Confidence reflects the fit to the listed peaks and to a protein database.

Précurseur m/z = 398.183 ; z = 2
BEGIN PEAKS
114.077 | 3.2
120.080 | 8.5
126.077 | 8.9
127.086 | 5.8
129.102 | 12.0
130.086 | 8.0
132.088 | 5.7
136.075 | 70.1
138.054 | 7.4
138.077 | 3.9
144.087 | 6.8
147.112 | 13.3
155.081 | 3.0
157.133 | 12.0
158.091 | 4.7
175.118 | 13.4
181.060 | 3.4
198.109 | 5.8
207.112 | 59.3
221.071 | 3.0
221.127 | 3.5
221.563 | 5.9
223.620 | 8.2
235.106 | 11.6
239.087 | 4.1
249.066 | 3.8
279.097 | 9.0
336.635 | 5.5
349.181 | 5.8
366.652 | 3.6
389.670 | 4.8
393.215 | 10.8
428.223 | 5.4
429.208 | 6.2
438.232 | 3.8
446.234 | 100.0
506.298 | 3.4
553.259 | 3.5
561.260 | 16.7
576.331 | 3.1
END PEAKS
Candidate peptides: {"AYDPSSR": "secure, 98%"}
Modifications: none | Molecular formula: C33H50N10O13 | Monoisotopic mass: 794.3559 Da | Backbone bonds with an ion: 4 of 6 | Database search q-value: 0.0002 | Protein: Scavenger receptor cysteine-rich domain-containing protein DMBT1 (DMBT1, Q9UGM3) | Location: 2367-2373 | Observed mass: 794.351 Da | Residues whose order the peaks leave open: A1-Y2
Fragment assignments: 175.118: y1, 349.181: y3, 446.234: y4, 223.620: y4++, 561.260: y5, 235.106: b2, 158.091: y1-NH3, 428.223: y4-H2O, 429.208: y4-NH3, 207.112: a2, 389.670: parent-NH3++, 279.097: internal YD, 136.075: imm. Y

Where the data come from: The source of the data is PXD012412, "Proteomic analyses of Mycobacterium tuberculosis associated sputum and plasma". Species in the dataset: Mycobacterium tuberculosis and Homo sapiens. Proteins digested by filter-aided sample preparation (FASP) with trypsin; shotgun LC-MS/MS on an Ultimate 3000 nano-LC coupled to a Q Exactive mass spectrometer, data-dependent acquisition. Sample details: extract: FASP tryptic digest. Proteolytic enzyme: trypsin. Instrument: Q Exactive, HCD.